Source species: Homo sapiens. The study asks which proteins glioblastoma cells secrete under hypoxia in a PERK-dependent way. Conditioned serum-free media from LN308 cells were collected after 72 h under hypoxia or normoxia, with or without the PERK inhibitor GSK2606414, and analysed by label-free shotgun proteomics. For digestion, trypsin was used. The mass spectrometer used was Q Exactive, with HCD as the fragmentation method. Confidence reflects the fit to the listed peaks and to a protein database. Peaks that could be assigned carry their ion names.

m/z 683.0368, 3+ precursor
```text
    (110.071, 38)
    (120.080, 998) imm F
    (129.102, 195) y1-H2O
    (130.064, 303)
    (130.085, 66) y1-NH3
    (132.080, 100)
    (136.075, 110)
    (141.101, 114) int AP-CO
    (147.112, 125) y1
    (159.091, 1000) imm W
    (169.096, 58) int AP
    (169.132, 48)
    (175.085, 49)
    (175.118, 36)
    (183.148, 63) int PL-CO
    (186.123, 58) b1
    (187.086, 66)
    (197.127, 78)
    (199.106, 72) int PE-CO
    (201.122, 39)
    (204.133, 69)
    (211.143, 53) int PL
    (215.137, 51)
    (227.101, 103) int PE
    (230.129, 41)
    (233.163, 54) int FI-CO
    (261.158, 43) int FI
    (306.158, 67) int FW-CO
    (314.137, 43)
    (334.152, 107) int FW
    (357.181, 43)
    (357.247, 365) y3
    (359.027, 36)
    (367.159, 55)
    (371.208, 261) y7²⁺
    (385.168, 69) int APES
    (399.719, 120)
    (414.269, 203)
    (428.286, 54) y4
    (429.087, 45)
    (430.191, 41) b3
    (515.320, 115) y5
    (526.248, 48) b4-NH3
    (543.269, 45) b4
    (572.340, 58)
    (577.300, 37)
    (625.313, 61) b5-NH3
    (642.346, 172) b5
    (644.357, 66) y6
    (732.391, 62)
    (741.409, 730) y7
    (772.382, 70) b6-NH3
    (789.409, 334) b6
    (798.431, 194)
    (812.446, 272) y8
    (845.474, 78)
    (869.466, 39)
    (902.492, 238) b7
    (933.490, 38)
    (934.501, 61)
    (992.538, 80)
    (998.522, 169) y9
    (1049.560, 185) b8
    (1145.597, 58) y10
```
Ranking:
  (+57.02)-KEDLVFIFWAPESAPLK, favoured
  K(+57.02)EDLVFIFWAPESAPLK, outside chance
These differ only in where the modification sits.
Neutral mass: 2046.089 Da